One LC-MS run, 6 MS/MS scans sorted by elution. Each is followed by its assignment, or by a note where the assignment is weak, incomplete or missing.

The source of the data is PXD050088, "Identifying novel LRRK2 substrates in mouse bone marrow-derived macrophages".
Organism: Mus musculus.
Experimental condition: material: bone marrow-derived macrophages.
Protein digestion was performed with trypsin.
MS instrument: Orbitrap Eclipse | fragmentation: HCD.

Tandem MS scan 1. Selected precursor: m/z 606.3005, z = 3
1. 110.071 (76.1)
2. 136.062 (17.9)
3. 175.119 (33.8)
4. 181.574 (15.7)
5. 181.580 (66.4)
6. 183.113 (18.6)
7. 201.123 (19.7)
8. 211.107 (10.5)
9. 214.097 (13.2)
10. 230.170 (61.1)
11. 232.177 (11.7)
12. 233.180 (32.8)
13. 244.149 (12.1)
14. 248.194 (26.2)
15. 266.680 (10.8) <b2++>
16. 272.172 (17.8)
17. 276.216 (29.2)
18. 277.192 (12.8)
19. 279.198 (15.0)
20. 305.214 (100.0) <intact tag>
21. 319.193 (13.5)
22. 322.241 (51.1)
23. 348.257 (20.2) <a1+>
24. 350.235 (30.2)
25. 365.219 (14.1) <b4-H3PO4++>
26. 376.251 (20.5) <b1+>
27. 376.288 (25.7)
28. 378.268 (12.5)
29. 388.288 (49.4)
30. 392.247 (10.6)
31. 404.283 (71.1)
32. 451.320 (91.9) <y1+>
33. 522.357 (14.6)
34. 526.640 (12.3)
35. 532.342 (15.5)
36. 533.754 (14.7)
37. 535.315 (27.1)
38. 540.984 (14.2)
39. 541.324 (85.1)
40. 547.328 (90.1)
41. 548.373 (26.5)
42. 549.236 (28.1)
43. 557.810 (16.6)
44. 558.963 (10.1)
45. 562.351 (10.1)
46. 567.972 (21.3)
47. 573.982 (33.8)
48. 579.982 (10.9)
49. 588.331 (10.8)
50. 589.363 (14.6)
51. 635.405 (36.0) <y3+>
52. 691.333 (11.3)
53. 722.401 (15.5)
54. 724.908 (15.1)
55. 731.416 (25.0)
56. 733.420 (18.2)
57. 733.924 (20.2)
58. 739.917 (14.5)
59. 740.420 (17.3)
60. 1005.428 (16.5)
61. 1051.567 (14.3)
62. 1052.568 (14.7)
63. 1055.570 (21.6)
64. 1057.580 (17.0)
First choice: (tmtpro)-ARS(ph)QSTS(ph)PSK(tmtpro) (toss-up); else (tmtpro)-ARSQS(ph)TS(ph)PSK(tmtpro) (long shot); else (tmtpro)-ARS(ph)QS(ph)TSPSK(tmtpro) (long shot); else (tmtpro)-ARSQST(ph)S(ph)PSK(tmtpro) (long shot)

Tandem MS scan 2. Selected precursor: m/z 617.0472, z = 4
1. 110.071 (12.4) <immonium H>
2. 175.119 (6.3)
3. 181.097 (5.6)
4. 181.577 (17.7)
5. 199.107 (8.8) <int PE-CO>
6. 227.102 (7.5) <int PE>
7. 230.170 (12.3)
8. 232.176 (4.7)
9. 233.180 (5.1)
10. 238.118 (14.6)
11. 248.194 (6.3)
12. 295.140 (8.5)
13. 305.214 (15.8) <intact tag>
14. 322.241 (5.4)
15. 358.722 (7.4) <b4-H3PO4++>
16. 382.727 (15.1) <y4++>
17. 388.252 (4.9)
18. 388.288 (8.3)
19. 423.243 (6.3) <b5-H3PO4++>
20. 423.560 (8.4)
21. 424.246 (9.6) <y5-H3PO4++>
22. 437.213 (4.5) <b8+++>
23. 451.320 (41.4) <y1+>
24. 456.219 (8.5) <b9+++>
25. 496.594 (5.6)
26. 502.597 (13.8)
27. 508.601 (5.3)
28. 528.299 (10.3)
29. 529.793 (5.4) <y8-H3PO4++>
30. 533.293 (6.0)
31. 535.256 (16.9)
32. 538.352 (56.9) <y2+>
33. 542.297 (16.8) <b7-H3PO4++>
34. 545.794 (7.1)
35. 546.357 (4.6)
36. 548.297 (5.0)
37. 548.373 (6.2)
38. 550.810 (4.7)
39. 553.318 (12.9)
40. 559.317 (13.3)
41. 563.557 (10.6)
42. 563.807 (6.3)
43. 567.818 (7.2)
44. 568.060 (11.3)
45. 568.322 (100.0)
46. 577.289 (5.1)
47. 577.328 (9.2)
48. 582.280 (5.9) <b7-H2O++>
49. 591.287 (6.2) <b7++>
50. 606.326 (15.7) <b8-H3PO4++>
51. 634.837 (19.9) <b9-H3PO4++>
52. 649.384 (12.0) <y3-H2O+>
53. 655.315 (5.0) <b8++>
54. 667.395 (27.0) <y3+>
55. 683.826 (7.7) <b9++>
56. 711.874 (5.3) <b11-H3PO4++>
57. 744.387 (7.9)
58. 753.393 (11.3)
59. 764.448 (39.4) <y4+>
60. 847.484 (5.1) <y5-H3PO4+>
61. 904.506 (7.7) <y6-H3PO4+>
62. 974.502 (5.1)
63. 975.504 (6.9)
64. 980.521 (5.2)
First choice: (tmtpro)-RVSS(ph)ETHQGPGT(ph)PESK(tmtpro) (likely); else (tmtpro)-RVS(ph)SETHQGPGT(ph)PESK(tmtpro) (long shot)
Protein match: Nuclear mitotic apparatus protein 1 (Numa1, E9Q7G0)

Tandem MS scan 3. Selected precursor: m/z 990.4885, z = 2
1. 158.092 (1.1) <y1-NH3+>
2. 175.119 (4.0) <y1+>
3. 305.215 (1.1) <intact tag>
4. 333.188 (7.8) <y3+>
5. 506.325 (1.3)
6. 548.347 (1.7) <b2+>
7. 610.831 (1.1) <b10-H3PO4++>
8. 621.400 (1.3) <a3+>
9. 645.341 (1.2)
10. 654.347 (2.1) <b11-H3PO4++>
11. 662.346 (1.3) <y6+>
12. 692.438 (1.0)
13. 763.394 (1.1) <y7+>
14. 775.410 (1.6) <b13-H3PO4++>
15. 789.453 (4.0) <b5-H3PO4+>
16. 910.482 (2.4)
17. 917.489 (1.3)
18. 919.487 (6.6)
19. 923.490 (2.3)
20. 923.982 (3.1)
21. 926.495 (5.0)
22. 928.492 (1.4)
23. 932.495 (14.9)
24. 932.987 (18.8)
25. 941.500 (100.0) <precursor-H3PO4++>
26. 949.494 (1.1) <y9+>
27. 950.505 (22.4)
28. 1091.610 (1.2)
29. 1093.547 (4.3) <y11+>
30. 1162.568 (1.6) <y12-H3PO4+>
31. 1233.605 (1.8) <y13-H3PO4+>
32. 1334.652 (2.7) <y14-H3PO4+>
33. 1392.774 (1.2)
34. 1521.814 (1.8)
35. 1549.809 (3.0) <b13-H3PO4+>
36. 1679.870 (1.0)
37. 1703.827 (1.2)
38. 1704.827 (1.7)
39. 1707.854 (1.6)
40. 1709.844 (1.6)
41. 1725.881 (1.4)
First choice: (tmtpro)-SRTAS(ph)GSSVTSLEGTR (very likely)
Modifications: a TMTpro tag on the N-terminus and phosphorylation on S5
Matched intensity: 60%
Bond coverage: 7 of 15
Protein match: Protein NDRG1 (Ndrg1, Q62433)
Stretches of unproven order: S1-R2, T3-S5, G6-S7, S8-V9, S11-E13, G14-T15

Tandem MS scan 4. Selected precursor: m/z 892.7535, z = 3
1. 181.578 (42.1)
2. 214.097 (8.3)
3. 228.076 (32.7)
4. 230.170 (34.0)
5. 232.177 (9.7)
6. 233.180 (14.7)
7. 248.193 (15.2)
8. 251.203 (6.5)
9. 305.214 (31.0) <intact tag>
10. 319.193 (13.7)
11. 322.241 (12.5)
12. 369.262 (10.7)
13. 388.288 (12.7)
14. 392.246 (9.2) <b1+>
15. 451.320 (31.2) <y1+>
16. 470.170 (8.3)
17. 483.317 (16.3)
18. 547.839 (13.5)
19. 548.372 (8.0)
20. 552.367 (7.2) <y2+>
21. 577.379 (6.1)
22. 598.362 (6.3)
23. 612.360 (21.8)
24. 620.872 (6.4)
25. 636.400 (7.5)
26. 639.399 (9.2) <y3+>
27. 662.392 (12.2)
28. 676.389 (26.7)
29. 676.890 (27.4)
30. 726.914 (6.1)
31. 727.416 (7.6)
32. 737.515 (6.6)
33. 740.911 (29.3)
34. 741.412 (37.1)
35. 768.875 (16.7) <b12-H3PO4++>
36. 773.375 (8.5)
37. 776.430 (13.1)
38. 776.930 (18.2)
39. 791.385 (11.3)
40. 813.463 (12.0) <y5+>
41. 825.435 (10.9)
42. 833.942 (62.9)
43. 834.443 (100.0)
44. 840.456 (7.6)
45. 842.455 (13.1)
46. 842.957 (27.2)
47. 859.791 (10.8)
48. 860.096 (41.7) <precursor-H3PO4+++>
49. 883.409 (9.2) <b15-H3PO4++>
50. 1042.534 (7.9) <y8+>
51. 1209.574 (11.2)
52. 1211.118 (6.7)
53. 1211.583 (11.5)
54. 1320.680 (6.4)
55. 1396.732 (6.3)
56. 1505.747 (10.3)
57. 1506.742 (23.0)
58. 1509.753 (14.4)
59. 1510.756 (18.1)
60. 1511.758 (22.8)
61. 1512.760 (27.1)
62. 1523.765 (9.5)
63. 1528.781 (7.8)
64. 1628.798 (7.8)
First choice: (tmtpro)-SSLRETTGSES(ph)DGGDSSSTK(tmtpro) (long shot); else (tmtpro)-SSLRETTGS(ph)ESDGGDSSSTK(tmtpro) (long shot); else (tmtpro)-SS(ph)LRETTGSESDGGDSSSTK(tmtpro) (long shot); else (tmtpro)-SSLRETT(ph)GSESDGGDSSSTK(tmtpro) (long shot)

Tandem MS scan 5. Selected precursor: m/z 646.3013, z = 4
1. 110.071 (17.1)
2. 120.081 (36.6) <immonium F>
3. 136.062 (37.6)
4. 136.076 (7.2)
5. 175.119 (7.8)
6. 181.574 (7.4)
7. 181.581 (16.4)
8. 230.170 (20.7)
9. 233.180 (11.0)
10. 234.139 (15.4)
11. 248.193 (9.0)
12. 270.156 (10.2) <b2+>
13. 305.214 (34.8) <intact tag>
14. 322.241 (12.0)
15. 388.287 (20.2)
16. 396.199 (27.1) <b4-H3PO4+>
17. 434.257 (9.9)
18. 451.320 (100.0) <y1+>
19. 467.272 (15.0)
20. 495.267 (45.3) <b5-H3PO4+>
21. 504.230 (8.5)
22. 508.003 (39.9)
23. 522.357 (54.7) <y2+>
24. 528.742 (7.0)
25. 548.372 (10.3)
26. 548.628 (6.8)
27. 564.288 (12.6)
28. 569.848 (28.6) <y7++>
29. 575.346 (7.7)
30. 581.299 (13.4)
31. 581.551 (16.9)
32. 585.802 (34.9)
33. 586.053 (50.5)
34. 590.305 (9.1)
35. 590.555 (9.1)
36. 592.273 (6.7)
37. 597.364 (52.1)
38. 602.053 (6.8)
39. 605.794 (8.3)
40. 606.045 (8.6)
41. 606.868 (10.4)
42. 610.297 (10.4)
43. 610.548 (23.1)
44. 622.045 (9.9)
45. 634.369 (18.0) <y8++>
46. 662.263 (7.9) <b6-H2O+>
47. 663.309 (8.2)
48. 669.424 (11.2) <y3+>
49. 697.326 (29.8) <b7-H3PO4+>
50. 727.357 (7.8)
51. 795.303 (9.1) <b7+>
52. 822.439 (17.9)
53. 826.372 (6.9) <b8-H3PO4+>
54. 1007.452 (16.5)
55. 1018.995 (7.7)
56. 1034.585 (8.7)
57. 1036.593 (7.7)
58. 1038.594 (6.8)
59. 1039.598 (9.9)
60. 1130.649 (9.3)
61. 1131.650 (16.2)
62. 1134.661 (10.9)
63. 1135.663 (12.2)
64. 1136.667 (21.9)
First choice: (ac)-ARGS(ph)VSDEEMMELREAFAK(tmtpro) (very likely)
Modifications: acetylation on the N-terminus, phosphorylation on S4 and a TMTpro tag on K19
Matched intensity: 36%
Bond coverage: 7 of 18
Protein match: Plastin-2 (Lcp1, Q61233)
Stretches of unproven order: A1-R2, G3-D7, E8-M11, L13-A16

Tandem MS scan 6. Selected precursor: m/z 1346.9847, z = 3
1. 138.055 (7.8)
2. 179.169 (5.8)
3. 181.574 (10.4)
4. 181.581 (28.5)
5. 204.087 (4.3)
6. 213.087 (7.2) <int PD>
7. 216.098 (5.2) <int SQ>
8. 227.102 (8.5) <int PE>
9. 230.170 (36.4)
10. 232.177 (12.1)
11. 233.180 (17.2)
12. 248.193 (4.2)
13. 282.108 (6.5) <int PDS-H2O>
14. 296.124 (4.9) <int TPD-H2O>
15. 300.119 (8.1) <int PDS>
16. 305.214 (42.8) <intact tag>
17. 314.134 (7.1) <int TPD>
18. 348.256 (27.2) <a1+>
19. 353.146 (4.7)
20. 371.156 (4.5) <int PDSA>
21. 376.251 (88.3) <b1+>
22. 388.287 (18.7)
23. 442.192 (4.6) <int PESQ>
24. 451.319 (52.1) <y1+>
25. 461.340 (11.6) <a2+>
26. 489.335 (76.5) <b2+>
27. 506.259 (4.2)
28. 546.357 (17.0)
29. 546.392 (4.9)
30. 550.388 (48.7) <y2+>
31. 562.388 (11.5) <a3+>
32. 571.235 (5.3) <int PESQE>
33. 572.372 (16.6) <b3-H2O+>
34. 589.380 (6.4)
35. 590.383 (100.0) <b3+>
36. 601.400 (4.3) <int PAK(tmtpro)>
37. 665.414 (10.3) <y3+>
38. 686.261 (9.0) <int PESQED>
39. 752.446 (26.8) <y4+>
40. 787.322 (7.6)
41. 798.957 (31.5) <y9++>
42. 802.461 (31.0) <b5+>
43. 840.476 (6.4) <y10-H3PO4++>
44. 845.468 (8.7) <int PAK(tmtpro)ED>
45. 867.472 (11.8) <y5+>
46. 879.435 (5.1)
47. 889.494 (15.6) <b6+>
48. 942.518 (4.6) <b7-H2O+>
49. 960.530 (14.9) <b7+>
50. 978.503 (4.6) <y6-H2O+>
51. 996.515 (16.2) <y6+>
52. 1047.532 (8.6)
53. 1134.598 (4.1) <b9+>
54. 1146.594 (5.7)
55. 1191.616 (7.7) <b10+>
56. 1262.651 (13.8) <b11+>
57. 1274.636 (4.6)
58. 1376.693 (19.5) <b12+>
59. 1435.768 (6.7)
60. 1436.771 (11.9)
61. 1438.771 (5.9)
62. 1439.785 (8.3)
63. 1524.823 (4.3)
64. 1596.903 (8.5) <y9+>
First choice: (tmtpro)-ALTPDSASSGANPESQEDAET(ph)PAK(tmtpro)EDSDVK(tmtpro) (very likely); else (tmtpro)-ALTPDSASSGANPES(ph)QEDAETPAK(tmtpro)EDSDVK(tmtpro) (long shot)
Modifications: a TMTpro tag on the N-terminus, phosphorylation on T21, a TMTpro tag on K24 and a TMTpro tag on K30
Matched intensity: 76%
Bond coverage: 17 of 29
Protein match: Pleckstrin homology domain-containing family O member 2 (Plekho2, Q8K124)
Stretches of unproven order: P4-D5, P13-T21, P22-K24